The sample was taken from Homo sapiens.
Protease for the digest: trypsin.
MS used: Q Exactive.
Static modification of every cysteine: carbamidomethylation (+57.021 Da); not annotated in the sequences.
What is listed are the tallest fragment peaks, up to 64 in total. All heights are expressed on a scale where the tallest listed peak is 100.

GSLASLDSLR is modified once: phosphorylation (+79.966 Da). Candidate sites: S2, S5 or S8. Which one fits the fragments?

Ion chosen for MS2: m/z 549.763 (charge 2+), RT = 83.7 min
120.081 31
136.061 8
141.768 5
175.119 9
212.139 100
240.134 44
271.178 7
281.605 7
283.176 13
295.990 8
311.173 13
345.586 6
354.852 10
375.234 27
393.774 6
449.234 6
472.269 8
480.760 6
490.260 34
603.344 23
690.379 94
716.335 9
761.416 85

S2 carries the modification: GS(+79.97)LASLDSLR. The site that agrees with y6 at 690.379 and y7 at 761.416 is S2 and not S5. The ion evidence from y4 at 490.260, y6 at 690.379 and y7 at 761.416 matches a modified S2 and not a modification on S8.

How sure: 99%
Labelled peaks: 175.119 y1 | 240.134 b3-H3PO4 | 271.178 y2-NH3 | 311.173 b4-H3PO4 | 375.234 y3 | 472.269 y9-H3PO4++ | 490.260 y4 | 603.344 y5 | 690.379 y6 | 761.416 y7